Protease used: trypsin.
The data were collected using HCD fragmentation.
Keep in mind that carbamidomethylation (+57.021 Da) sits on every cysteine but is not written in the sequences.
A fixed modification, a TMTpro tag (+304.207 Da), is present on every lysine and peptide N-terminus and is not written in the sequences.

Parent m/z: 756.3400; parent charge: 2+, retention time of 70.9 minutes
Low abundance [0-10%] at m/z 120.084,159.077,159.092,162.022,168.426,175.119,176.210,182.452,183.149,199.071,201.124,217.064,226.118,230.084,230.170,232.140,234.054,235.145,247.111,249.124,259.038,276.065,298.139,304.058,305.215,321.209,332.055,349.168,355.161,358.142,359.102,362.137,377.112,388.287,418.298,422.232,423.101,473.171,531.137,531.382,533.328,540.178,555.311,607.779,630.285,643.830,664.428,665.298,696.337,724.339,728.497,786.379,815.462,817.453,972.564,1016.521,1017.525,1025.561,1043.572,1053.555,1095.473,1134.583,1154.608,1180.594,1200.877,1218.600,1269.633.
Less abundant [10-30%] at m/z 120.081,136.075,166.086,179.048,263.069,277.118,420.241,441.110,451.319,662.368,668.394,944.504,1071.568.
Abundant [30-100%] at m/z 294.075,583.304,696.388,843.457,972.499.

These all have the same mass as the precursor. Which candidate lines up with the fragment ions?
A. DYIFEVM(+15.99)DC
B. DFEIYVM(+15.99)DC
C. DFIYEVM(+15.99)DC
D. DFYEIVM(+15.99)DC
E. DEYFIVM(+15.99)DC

A

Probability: 0.99
Explained peaks: y1 (179.05); y2 (294.08); y3 (441.11); y4 (540.18); b1 (420.24); b2 (583.30); b3 (696.39); b4 (843.46); b5 (972.50); b6 (1071.57); b7 (1218.60); y2-H2O (276.07); y3-CH4SO (377.11); y3-H2O (423.10); b6-H2O (1053.56); b7-CH4SO (1154.61); b8-CH4SO (1269.63); a2 (555.31); a3 (668.39); a4 (815.46); a5 (944.50); a6 (1043.57); parent-CH4SO²⁺ (724.34); VM(+15.99) internal (247.11); FE-CO internal (249.12); M(+15.99)D internal (263.07); FE internal (277.12); VM(+15.99)D internal (362.14); imm F (120.08); imm Y (136.08); intact tag (305.22)